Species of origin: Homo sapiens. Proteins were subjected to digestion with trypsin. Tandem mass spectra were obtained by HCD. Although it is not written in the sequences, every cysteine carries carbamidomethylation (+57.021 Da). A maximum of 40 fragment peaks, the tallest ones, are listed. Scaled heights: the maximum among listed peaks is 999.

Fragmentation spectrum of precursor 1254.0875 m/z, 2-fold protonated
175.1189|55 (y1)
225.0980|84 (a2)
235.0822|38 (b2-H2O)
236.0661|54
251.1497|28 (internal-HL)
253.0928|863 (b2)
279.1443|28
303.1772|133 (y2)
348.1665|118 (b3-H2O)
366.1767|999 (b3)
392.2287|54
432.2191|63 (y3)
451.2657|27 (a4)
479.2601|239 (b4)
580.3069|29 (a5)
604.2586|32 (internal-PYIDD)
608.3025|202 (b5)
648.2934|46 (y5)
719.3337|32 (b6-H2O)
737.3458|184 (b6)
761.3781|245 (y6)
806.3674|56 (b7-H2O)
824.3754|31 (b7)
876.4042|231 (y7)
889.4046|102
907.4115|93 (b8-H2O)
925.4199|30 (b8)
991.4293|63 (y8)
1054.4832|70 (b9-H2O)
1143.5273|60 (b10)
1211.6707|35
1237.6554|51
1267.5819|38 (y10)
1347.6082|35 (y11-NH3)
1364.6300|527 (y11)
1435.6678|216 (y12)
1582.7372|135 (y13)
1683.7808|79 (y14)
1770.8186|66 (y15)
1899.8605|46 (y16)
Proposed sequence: DHLLEESTFAPYIDDLSEEQR
Confidence in the match: 99%
Modified residues: none
Calculated monoisotopic mass: 2506.1500 Da
Matched intensity: 94%
Bonds covered: 17 of 20
Taxon: Homo sapiens
Stretches of unproven order: D1-H2, Y12-I13, S17-E18